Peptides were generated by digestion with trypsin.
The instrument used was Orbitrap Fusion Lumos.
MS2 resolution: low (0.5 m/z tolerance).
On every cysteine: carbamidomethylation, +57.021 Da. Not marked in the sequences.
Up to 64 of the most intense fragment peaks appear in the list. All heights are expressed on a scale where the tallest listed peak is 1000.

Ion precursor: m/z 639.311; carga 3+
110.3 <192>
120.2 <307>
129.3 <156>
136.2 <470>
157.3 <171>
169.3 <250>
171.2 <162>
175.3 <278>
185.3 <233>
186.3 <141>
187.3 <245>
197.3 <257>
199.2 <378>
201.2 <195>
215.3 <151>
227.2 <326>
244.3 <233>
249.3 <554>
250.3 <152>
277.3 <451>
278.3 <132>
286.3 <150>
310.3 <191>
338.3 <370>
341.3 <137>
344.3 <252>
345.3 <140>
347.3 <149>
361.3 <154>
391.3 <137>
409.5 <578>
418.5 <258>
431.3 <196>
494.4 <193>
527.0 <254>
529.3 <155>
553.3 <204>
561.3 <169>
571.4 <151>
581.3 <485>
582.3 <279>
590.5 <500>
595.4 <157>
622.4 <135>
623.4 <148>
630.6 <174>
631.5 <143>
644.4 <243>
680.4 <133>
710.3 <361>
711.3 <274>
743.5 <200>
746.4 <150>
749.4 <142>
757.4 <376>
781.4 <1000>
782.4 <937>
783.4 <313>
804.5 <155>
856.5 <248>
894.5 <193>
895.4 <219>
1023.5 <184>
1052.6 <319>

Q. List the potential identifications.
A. IYVGQFENAIAEYNER
P(correct): 99%

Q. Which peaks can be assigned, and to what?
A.
* 175.3 = y1
* 581.3 = y4
* 710.3 = y5
* 781.4 = y6
* 391.3 = y6 2+
* 894.5 = y7
* 277.3 = b2
* 561.3 = b5
* 286.3 = y2-H2O
* 249.3 = a2
* 680.4 = a6
* 120.2 = imm. F
* 136.2 = imm. Y

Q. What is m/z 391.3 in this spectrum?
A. The ion observed at m/z 391.3 is y6 2+. It represents the last 6 residues (AEYNER), charge 2+.

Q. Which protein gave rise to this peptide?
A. Uncharacterized protein (SPN3US_0039, G5DED2), residues 580 to 595.